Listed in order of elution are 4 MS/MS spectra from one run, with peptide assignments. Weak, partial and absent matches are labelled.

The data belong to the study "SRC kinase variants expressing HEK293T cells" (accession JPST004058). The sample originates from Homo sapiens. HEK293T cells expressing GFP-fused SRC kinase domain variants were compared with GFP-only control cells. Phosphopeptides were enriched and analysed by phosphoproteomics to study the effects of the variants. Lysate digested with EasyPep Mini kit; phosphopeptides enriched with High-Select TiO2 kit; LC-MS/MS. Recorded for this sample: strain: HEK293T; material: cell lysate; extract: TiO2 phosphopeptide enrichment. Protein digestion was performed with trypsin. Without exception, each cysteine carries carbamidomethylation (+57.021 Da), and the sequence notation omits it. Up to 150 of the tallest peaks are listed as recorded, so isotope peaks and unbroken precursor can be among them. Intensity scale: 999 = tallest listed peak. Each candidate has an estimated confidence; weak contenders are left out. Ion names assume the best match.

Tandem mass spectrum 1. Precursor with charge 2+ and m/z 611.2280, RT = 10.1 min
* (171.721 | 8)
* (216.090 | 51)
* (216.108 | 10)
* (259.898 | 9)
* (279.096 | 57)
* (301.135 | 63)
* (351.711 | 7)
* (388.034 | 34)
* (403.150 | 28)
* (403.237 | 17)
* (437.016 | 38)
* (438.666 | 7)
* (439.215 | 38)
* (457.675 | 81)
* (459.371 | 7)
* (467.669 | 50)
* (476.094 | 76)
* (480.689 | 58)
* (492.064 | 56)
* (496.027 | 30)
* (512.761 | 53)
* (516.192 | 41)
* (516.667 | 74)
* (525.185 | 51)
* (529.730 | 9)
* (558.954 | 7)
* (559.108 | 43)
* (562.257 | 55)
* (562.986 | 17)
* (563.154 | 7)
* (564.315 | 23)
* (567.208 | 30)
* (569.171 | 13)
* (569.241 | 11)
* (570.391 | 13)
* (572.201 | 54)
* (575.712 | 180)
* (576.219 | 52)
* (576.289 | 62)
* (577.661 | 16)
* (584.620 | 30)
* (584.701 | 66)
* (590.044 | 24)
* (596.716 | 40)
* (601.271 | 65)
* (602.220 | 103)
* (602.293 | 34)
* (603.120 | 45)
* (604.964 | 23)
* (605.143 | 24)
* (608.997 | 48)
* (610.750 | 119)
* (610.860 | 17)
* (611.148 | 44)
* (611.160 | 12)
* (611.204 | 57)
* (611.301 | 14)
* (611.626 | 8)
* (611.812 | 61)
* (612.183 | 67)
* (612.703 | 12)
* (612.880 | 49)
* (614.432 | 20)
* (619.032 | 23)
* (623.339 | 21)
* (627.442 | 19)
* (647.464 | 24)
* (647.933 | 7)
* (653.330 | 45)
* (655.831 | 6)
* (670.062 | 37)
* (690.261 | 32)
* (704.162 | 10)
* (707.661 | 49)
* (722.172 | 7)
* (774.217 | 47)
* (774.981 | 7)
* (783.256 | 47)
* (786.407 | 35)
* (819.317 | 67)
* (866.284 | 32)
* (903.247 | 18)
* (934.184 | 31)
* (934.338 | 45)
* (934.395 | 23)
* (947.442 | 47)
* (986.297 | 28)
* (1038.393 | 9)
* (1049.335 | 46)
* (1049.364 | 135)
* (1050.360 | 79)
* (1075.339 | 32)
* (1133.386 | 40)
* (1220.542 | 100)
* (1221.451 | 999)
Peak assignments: 403.150 = b4+, 439.215 = y3+, 467.669 = y6++, 516.667 = y7-NH3++, 525.185 = y7++, 575.712 = y8++, 576.219 = y8++ isotope, 576.289 = y4+, 602.220 = prec-H2O++, 611.148 = internal-DDY[Phospho]H, 819.317 = y5+, 934.338 = y6+, 1049.364 = y7+, 1050.360 = y7+ isotope, 1075.339 = b8+, 1133.386 = y8-NH3+, 1221.451 = prec+
Suggested sequence: ATDDY[Phospho]HYEK
Confidence: good, 95%
Precursor mass error: +2.2 ppm

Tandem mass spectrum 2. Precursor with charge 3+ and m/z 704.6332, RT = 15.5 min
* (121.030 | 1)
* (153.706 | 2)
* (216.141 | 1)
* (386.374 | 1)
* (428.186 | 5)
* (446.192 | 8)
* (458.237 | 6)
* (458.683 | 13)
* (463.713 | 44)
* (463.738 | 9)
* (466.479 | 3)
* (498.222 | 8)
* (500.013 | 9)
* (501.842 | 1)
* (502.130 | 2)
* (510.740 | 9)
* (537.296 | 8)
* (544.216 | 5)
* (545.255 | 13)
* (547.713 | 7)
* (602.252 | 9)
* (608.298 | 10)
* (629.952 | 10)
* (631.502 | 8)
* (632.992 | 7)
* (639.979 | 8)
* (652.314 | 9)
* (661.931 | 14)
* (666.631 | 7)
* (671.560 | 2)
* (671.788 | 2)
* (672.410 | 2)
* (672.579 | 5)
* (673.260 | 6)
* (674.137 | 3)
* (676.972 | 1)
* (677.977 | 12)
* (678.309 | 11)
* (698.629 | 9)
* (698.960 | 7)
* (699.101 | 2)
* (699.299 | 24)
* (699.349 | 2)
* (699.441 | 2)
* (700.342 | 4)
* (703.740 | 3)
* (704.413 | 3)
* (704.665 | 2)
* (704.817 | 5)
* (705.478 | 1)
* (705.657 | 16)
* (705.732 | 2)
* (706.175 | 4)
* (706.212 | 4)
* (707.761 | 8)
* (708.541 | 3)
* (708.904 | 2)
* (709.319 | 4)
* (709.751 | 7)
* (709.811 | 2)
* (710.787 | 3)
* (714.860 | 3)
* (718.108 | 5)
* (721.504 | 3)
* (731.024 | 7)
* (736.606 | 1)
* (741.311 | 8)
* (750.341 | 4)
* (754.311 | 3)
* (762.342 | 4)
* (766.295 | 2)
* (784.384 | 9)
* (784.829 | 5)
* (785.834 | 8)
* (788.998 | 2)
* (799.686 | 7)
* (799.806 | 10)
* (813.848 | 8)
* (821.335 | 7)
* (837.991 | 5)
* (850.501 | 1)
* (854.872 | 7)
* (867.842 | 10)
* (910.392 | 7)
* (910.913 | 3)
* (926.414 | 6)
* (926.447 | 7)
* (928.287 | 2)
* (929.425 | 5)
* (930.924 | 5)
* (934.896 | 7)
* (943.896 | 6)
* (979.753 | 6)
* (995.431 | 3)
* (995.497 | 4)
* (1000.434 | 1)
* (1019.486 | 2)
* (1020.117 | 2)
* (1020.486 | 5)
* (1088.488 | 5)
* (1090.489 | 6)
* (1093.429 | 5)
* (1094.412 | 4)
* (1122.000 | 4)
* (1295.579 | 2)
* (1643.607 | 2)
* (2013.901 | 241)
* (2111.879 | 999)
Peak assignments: 446.192 = b8++, 463.713 = y7++, 498.222 = y8-H3PO4++, 544.216 = y4+, 602.252 = y9-H2O++, 673.260 = y5+, 698.629 = prec-H2O+++, 698.960 = prec-H2O+++ isotope, 741.311 = y11++, 784.384 = b14-H3PO4++, 784.829 = b13++, 926.414 = y7+, 995.431 = y8-H3PO4+, 1019.486 = b9+, 1088.488 = b10-H3PO4+, 1093.429 = y8+, 2111.879 = prec+
Suggested sequence: HGLAHDEMKS[Phospho]PREPGY[Phospho]K
Confidence: tentative, 60%

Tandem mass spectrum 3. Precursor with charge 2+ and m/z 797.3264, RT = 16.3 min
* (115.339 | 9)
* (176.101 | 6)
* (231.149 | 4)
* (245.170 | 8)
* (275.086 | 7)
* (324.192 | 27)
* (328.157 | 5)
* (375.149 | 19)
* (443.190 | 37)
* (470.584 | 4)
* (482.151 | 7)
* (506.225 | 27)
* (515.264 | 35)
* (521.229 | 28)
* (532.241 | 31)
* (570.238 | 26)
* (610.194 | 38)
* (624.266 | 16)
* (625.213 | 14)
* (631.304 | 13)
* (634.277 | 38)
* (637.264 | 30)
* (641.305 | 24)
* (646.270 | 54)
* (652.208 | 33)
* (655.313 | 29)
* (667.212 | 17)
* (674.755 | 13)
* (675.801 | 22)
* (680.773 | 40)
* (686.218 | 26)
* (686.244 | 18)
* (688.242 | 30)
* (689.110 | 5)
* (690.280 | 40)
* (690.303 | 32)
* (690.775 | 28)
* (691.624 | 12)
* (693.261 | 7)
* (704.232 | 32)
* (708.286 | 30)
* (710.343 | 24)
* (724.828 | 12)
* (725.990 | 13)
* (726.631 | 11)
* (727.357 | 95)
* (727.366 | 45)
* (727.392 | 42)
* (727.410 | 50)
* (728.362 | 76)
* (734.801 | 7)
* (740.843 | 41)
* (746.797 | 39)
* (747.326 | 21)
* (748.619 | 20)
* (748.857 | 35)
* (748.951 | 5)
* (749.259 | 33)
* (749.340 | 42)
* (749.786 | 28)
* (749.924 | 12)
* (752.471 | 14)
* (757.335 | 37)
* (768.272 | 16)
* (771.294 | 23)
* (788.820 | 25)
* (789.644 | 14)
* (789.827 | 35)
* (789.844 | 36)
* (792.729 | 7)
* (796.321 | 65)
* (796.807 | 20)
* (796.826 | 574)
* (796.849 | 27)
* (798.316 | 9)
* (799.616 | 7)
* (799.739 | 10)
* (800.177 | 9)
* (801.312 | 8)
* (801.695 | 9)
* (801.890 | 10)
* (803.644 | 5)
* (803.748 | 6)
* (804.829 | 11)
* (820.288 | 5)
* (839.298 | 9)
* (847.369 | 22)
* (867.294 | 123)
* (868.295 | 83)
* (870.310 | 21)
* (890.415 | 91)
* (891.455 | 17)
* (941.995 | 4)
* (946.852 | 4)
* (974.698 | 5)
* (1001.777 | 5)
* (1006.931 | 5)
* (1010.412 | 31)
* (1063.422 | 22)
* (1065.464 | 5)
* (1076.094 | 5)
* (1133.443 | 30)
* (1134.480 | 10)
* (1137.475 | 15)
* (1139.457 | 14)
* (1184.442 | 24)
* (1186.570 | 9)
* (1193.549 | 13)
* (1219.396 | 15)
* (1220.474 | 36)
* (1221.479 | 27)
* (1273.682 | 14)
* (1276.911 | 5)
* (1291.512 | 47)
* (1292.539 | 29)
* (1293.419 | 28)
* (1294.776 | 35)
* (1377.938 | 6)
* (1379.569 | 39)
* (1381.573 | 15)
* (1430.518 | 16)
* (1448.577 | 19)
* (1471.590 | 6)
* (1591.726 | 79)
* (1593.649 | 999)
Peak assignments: 443.190 = b5-H2O+, 637.264 = y10-H2O++, 646.270 = y10++, 680.773 = y11-H2O++, 686.218 = b6-H2O+, 704.232 = b6+, 710.343 = y6-NH3+, 727.357 = y6+, 788.820 = prec-NH3++, 839.298 = a7+, 867.294 = b7+, 868.295 = b7+ isotope, 890.415 = y7+, 1063.422 = b9+, 1133.443 = y8+, 1220.474 = y9+, 1221.479 = y9+ isotope, 1291.512 = y10+, 1430.518 = b12-NH3+, 1593.649 = prec+
Suggested sequence: SQSASY[Phospho]YPVCHSK
Confidence: firm, 98%
Precursor mass error: +3.3 ppm

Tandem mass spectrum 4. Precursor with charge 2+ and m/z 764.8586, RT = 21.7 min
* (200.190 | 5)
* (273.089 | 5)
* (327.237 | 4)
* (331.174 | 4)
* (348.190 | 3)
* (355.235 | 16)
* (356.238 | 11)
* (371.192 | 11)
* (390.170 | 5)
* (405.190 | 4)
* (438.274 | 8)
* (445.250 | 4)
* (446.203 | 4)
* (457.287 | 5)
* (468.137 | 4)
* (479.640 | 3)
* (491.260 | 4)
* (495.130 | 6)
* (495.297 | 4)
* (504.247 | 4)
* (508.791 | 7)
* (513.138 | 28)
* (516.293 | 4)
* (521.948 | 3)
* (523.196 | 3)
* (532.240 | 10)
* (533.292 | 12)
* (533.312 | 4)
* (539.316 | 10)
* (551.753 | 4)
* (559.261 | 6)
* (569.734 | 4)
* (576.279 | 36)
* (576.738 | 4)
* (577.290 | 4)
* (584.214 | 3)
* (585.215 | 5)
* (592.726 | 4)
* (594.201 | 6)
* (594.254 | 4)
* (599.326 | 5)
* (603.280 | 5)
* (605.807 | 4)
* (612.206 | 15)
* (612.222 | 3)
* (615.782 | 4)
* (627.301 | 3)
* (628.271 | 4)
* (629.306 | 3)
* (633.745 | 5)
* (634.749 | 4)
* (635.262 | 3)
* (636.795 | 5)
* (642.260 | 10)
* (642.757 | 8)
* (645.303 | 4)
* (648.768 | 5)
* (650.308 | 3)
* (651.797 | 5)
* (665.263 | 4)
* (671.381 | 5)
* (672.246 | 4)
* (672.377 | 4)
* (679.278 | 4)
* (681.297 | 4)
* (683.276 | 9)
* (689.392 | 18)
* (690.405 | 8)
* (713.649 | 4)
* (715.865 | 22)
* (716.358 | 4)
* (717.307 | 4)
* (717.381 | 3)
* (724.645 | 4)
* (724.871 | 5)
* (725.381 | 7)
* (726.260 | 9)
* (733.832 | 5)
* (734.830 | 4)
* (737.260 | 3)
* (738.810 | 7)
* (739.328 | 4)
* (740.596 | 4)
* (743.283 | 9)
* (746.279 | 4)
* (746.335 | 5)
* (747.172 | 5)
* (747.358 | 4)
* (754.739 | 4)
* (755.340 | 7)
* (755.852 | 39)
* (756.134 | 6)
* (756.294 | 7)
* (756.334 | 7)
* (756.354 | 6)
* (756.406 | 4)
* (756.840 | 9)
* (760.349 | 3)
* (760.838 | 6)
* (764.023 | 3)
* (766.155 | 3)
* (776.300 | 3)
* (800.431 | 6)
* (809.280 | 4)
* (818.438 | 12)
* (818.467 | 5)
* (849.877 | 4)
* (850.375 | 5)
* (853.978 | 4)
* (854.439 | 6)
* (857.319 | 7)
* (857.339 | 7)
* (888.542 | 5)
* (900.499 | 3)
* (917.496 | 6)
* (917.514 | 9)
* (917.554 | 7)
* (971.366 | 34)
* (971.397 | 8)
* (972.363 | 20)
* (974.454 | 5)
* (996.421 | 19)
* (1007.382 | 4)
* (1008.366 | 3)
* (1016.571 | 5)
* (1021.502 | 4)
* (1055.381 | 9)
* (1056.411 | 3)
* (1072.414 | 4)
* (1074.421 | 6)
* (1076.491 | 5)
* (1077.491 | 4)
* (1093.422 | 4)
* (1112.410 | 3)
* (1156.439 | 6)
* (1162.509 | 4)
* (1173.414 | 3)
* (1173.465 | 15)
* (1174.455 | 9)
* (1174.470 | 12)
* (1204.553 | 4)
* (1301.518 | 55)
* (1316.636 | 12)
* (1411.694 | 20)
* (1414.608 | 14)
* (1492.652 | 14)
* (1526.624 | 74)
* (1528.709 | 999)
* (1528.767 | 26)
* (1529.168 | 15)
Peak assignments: 445.250 = y4+, 569.734 = b11-NH3++, 642.260 = b6+, 672.377 = y6+, 715.865 = prec-H3PO4++, 726.260 = b7-NH3+, 743.283 = b7+, 755.852 = prec-H2O++, 756.334 = prec-NH3++, 756.840 = prec-NH3++ isotope, 857.339 = b8+, 971.366 = b9+, 972.363 = b9+ isotope, 1528.709 = prec+
Suggested sequence: SSKTAS[Phospho]TNNIAQAR
Confidence: speculative, 15%
Not ruled out: SSKT[Phospho]ASTNNIAQAR - speculative, 15%; ILQHS[Phospho]HGIEEER with an M+1 precursor - speculative, 15%; S[Phospho]SKTASTNNIAQAR - speculative, 10%